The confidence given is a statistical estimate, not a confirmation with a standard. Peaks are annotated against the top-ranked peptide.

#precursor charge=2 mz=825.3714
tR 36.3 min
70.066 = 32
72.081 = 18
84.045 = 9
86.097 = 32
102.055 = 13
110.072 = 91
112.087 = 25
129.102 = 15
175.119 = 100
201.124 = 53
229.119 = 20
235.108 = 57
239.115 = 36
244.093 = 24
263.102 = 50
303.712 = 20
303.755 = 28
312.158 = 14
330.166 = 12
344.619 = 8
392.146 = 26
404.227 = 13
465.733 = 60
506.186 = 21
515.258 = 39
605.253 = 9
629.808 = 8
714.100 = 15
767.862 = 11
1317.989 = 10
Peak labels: 175.119 y1; 465.733 y8++; 235.108 a2; 263.102 b2; 515.258 y4; 70.066 immonium P; 392.146 b3; 112.087 immonium R-NH3; 244.093 internal-EN; 506.186 b4; 72.081 immonium V; 102.055 immonium E; 767.862 y13++; 84.045 immonium E-H2O; 605.253 b5; 629.808 y11++
Candidate sequences:
* DFENVDAGMRPNER: 99%
Bonds covered: 8 of 13 | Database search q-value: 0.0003 | From protein: ABC-type quaternary amine transporter (FTRO_0050900, A0A3F3H3T1) | Location: 260-273 | Organism: Fructobacillus tropaeoli

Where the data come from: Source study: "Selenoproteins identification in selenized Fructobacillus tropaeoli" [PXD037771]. Sample from Fructobacillus tropaeoli. Sample conditions: strain: CRL 2034; material: cell-free extract; medium: MRSf; time: 24 h growth; extract: size-exclusion chromatography selenium peak fraction, trypsin digest. Proteolytic enzyme: trypsin. Fragment spectra were generated by HCD and measured on Q Exactive HF.